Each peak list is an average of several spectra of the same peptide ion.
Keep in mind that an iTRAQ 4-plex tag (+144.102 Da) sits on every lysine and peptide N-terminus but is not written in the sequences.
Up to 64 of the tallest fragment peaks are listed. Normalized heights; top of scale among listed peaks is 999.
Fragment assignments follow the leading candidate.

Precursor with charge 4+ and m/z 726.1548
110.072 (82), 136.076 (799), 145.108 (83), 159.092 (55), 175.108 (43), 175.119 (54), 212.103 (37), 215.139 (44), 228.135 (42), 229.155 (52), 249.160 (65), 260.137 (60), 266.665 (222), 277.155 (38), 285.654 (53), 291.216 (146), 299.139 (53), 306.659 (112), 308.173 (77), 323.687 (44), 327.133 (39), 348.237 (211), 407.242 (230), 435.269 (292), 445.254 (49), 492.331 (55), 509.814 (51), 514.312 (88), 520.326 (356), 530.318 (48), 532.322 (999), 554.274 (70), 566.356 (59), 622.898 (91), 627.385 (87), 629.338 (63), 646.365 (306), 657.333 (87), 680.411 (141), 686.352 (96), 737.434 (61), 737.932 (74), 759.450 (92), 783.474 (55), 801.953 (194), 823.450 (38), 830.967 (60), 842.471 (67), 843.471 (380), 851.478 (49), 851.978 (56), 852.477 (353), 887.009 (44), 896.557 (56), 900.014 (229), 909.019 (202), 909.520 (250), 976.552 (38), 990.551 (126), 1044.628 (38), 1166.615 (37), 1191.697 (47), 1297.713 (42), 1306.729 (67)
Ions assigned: 291.216: y(1)+, 348.237: y(2)+, 435.269: y(3)+, 532.322: y(4)+, 266.665: y(4)++, 646.365: y(5)+, 323.687: y(5)++, 759.450: y(6)+, 1297.713: y(20)++, 308.173: b(1)+, 407.242: b(2)+, 520.326: b(3)+, 509.814: b(6)++, 566.356: b(7)++, 622.898: b(8)++, 680.411: b(9)++, 737.434: b(10)++, 801.953: b(11)++, 852.477: b(12)++, 909.019: b(13)++, 990.551: b(14)++, 514.312: y(4)-H2O+, 629.338: y(5)-NH3+, 843.471: b(12)-H2O++, 900.014: b(13)-H2O++, 492.331: a(3)+, 212.103: internal-NP, 215.139: internal-TL, 228.135: internal-LN, 249.160: internal-LY-CO, 277.155: internal-LY, 299.139: internal-NPS, 327.133: internal-YY, 136.076: imm(Y), 145.108: whole tag, 737.932: b(10)++ iso1, 909.520: b(13)++ iso1
ID: YVIPEKLLDNETLYYLNPSGK (confidence 0.99)
Molecular formula: C127[13C]9H213N28[15N]3O38
Matched intensity: 81%
Residues the ladder does not order: P4-K6

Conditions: In terms of species, the sample is from Plasmodium falciparum. For these spectra the fragmentation method was HCD.